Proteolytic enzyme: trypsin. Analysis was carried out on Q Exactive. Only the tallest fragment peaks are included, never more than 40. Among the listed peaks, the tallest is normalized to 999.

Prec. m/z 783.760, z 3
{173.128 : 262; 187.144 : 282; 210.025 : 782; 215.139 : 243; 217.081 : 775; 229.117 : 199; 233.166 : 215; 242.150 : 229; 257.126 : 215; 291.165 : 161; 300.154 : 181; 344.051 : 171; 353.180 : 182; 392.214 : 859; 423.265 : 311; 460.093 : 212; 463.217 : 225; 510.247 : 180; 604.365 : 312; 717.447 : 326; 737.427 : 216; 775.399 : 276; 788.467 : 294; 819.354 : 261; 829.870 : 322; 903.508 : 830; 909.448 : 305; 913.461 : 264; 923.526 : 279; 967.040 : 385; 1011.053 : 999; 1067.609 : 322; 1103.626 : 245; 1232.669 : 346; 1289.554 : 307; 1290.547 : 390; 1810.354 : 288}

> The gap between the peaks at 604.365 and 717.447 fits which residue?
Observed 113.082, residue mass 113.084, matched to leucine or isoleucine (L/I).

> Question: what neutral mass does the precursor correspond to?
2348.258 Da, from (m/z − 1.00728) × 3.

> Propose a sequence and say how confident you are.
TDLSSTIGTKLETVDALLVTGSK (high, 99%)

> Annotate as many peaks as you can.
y4 = 392.214 | y9 = 903.508 | b2 = 217.081 | y19 2+ = 967.040 | y12 = 1232.669 | y7 = 717.447 | y6 = 604.365 | y18 2+ = 923.526 | y11 = 1103.626 | y14 2+ = 737.427 | internal DAL = 300.154 | y3 = 291.165

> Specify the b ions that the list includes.
b2.